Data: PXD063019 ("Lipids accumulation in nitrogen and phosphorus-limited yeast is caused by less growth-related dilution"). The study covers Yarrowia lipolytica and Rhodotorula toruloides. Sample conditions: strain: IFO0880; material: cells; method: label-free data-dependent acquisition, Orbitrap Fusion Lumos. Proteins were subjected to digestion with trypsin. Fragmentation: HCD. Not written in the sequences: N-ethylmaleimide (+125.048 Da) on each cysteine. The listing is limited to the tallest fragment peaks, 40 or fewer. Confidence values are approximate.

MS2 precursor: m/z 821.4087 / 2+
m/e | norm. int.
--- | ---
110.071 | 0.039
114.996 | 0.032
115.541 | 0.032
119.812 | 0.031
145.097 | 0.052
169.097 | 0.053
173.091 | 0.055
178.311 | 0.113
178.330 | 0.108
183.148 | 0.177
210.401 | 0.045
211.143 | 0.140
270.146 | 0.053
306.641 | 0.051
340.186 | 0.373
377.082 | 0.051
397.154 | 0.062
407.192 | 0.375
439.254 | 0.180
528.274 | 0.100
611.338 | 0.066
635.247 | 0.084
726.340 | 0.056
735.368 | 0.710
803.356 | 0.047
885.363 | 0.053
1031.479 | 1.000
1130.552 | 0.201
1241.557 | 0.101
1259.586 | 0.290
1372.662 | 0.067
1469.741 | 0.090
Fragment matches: {"y6": 726.340, "y9": 1031.479, "y10": 1130.552, "y11": 1259.586, "y12": 1372.662, "y13": 1469.741, "y13++": 735.368, "b2": 173.091, "b3": 270.146, "b6": 611.338, "y11-H2O": 1241.557, "a2": 145.097, "int AP": 169.097, "int PL-CO": 183.148, "int PL": 211.143, "int PLE": 340.186, "int PLEV": 439.254, "H immonium": 110.071}
First choice: TAPLEVPAHFESTDK
Conf.: 45%
Alternative assignments: TAPIEVPAHFESTDK, 45%